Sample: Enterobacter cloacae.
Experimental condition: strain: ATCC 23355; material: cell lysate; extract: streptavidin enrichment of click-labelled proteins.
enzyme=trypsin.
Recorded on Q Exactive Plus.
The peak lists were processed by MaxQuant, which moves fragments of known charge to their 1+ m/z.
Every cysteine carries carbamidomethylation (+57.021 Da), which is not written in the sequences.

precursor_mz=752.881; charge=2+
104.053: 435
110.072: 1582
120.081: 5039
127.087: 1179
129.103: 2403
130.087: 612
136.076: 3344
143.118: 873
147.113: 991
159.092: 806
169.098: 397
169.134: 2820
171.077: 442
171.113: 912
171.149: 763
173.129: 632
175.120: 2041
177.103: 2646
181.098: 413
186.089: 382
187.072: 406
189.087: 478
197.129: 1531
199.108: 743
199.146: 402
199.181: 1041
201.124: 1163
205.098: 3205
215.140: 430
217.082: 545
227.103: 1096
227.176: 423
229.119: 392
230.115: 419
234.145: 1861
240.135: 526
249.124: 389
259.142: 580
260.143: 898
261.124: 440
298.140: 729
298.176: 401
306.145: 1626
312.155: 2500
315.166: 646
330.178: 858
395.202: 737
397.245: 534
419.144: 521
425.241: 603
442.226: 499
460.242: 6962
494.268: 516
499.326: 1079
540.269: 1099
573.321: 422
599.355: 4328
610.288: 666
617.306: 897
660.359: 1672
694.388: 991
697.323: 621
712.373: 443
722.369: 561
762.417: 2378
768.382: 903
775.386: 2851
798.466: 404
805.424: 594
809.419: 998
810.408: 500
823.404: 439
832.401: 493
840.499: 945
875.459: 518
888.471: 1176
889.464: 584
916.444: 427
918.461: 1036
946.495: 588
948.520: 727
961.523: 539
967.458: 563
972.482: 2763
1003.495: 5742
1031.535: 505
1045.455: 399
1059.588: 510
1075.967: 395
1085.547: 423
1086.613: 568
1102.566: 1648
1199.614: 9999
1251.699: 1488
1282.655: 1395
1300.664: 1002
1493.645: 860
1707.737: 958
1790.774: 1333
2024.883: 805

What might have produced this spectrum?
GFTPVDIDSLPESK
Posterior probability: 0.99

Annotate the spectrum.
- y1, 147.113
- y2, 234.145
- y4, 460.242
- y5, 573.321
- y6, 660.359
- y7, 775.386
- y8, 888.471
- y9, 1003.495
- y10, 1102.566
- y11, 1199.614
- y12, 1300.664
- b2, 205.098
- b3, 306.145
- y1-H2O, 129.103
- y1-NH3, 130.087
- y4-H2O, 442.226
- y10-NH3, 1085.547
- y12-H2O, 1282.655
- b7-H2O, 712.373
- a2, 177.103
- internal-PV-CO, 169.134
- internal-TP-CO, 171.113
- internal-SL-CO, 173.129
- internal-TP-H2O, 181.098
- internal-ES-CO, 189.087
- internal-PV, 197.129
- internal-TP, 199.108
- internal-SL, 201.124
- internal-ES, 217.082
- internal-PE, 227.103
- internal-DI, 229.119
- internal-FT, 249.124
- internal-TPV, 298.176
- internal-PVD, 312.155
- internal-PVDI, 425.241
- internal-PVDID, 540.269
- F immonium, 120.081

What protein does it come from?
Amino-acid acetyltransferase (argA, A0ABD0BTC6), residues 412 to 425.

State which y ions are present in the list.
y1, y2, y4, y5, y6, y7, y8, y9, y10, y11 and y12.

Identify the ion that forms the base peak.
The peak at m/z 1199.614 comes from y11, that is, the last 11 residues (PVDIDSLPESK), charge 1+.